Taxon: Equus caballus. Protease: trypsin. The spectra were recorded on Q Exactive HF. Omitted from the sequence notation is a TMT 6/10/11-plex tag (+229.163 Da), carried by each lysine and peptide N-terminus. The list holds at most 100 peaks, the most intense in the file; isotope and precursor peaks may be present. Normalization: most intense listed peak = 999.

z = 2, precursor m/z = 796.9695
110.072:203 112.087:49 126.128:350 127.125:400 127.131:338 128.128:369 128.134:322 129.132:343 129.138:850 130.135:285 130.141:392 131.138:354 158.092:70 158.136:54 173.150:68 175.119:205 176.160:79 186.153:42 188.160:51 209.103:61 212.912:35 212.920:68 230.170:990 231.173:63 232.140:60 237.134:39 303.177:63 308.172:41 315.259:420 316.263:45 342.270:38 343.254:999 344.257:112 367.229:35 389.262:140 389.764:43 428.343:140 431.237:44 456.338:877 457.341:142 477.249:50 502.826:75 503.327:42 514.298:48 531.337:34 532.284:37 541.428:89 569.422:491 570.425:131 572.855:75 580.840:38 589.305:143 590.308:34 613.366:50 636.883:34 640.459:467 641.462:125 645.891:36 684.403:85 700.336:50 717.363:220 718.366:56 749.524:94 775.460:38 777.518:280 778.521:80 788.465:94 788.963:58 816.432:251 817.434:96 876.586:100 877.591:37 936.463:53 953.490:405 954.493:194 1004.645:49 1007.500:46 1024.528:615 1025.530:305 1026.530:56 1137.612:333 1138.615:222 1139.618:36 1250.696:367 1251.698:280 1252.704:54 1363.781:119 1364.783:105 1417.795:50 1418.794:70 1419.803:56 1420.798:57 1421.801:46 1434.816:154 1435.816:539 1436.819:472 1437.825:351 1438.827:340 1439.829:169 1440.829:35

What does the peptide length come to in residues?
13 residues long.

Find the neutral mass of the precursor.
The m/z less the proton mass (1.00728), all multiplied by 2, is 1591.924 Da.

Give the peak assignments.
y(1)+ +R: 175.119
y(2)+ +G: 232.140
y(3)+ +A: 303.177
y(4)+ +Q: 431.237
y(5)+ +T: 532.284
y(6)+ +G: 589.305
y(7)+ +Q: 717.363
y(8)+ +V: 816.432
y(9)+ +H: 953.490
y(9)++: 477.249
y(10)+ +A: 1024.528
y(11)+ +I: 1137.612
y(12)+ +L: 1250.696
b(1)+ +L: 343.254
b(2)+ +L: 456.338
b(3)+ +I: 569.422
b(4)+ +A: 640.459
b(5)+ +H: 777.518
b(6)+ +V: 876.586
b(7)+ +Q: 1004.645
b(7)++: 502.826
b(8)++ +G: 531.337
b(10)++ +TQ: 645.891
y(1)-NH3+: 158.092
y(7)-NH3+: 700.336
y(9)-NH3+: 936.463
y(10)-NH3+: 1007.500
b(9)-H2O++: 572.855
b(10)-H2O++: 636.883
a(1)+: 315.259
a(2)+: 428.343
a(3)+: 541.428
a(5)+: 749.524
prec-NH3++: 788.465
int. AH: 209.103
int. HV: 237.134
int. AHV: 308.172
imm(H): 110.072
imm(R-NH3): 112.087
tag ion: 230.170
reporter ion: 126.128
reporter ion: 127.125
reporter ion: 127.131
reporter ion: 128.128
reporter ion: 128.134
reporter ion: 129.132
reporter ion: 129.138
reporter ion: 130.135
reporter ion: 130.141
reporter ion: 131.138
tag ion isotope: 231.173
a(1)+ isotope: 316.263
b(1)+ isotope: 344.257
b(2)+ isotope: 457.341
b(7)++ isotope: 503.327
b(3)+ isotope: 570.425
y(6)+ isotope: 590.308
b(4)+ isotope: 641.462
y(7)+ isotope: 718.366
b(5)+ isotope: 778.521
prec-NH3++ isotope: 788.963
y(8)+ isotope: 817.434
b(6)+ isotope: 877.591
y(9)+ isotope: 954.493
y(10)+ isotope: 1025.530
y(10)+ 2nd isotope: 1026.530
y(11)+ isotope: 1138.615
y(11)+ 2nd isotope: 1139.618
y(12)+ isotope: 1251.698
y(12)+ 2nd isotope: 1252.704

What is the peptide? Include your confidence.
{"LLIAHVQGTQAGR": "99%"}